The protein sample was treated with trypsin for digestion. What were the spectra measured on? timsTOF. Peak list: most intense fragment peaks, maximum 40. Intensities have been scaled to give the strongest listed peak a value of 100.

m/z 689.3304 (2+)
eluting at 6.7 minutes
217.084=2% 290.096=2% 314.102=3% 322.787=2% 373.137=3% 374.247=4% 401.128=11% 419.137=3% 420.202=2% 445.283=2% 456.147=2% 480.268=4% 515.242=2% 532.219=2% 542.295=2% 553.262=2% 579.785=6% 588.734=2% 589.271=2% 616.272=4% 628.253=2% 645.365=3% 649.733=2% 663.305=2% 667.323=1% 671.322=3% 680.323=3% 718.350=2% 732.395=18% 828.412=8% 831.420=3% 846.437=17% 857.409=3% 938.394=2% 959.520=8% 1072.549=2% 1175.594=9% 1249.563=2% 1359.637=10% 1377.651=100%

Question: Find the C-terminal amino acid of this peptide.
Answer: The residue is lysine (K).

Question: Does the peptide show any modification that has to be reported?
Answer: No, there is none to report.

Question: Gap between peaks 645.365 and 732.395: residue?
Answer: Here the gap is 87.030, a match for serine (S) with its residue mass of 87.032.

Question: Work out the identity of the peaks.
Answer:
290.096 → b3
374.247 → y3
401.128 → b4-H2O
419.137 → b4
445.283 → y4
480.268 → y9²⁺
532.219 → b5
579.785 → y11-NH3²⁺
616.272 → b12²⁺
628.253 → b6-H2O
645.365 → y6
680.323 → precursor-H2O²⁺
732.395 → y7
828.412 → y8-H2O
846.437 → y8
959.520 → y9
1175.594 → y11
1377.651 → precursor

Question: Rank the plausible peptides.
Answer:
1. SDSELNSEAAARK	99%